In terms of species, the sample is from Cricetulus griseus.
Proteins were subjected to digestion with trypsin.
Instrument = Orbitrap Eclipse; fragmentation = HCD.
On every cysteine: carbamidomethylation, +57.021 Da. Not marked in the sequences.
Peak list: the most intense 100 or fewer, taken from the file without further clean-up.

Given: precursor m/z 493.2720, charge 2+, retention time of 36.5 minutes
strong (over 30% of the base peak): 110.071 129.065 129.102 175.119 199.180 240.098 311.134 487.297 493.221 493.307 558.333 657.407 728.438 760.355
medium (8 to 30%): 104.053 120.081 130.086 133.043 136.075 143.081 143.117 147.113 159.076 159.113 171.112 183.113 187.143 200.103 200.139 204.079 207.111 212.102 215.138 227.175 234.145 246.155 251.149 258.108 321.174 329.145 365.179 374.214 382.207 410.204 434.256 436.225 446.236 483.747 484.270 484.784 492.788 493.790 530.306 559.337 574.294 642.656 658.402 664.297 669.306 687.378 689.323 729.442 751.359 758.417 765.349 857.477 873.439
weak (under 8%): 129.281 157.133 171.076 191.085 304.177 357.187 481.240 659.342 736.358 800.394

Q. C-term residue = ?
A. It is arginine (R).

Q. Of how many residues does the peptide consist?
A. Residue count: 9.

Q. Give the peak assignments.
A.
175.119,y1 +R
374.214,y3 +AQ
487.297,y4 +L
558.333,y5 +A
657.407,y6 +V
728.438,y7 +A
258.108,b2 +EQ
329.145,b3 +A
357.187,y3-17
240.098,b2-18
311.134,b3-18
410.204,b4-18
481.240,b5-18
484.270,p-18(2+)
559.337,y5 13C
729.442,y7 13C

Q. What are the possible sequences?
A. EQAVALAQR
Assignment confidence: confident
Apparently also in the isolation window: LLADQAEAR [z=2] - b2 227.175, y2 246.155, y4 446.236, y5 574.294, y6 689.323, y7 760.355, y8 873.439